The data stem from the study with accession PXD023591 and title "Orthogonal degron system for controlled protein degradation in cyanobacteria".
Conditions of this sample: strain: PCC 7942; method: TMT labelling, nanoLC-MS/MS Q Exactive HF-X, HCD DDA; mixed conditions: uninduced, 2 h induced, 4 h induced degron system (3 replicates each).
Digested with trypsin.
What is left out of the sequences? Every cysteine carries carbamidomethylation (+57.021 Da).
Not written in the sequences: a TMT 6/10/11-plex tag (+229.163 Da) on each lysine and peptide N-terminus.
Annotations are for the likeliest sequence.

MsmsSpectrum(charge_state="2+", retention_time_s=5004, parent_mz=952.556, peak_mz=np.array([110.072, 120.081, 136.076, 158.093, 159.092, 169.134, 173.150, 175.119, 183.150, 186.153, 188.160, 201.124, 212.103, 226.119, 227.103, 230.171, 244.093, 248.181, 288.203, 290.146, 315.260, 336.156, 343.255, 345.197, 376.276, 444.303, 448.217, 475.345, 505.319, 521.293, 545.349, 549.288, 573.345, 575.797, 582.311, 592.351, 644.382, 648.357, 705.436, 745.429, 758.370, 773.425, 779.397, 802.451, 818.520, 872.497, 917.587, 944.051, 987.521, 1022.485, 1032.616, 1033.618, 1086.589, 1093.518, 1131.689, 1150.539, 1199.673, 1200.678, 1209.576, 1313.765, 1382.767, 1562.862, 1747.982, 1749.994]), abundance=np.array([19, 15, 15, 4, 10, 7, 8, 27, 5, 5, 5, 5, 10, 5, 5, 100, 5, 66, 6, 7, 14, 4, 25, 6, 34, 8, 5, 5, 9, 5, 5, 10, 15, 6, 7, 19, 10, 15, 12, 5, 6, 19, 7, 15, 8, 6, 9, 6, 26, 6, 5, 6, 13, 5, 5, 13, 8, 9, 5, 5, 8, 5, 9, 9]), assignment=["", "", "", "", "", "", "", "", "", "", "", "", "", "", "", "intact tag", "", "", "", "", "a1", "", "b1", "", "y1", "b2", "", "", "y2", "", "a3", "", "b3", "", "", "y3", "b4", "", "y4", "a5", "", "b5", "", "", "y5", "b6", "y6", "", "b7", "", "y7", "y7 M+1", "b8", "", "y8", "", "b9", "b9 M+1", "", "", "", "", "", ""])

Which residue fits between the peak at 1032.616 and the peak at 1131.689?
gap=99.073; residue=valine (V); residue mass=99.068

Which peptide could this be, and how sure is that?
- LTEAEVDVILSEK | firm, 99%